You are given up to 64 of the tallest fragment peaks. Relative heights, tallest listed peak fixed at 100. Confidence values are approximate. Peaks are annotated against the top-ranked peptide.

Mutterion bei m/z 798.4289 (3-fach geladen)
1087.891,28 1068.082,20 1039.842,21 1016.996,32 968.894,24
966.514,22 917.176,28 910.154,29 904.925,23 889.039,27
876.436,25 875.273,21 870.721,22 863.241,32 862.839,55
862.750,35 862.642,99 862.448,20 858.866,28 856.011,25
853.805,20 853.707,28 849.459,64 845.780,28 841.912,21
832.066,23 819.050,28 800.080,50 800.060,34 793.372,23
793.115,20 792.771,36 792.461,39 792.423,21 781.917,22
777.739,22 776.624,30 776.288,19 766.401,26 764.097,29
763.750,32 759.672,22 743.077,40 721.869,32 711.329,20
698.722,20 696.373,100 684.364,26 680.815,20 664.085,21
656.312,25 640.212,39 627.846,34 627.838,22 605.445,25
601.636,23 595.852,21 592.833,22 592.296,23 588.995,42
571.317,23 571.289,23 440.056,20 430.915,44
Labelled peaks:
696.373 y_6+
849.459 b_16++
627.846 b_12++
571.317 b_11++
792.423 p-H2O+++
Best hit: APSGRMSVLKNLQSLDPSHRIS, 60%; anything else, 40%

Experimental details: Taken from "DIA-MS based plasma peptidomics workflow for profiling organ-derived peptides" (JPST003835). The sample comes from Mus musculus. The samples were not digested with a protease. Acquisition was done on timsTOF HT.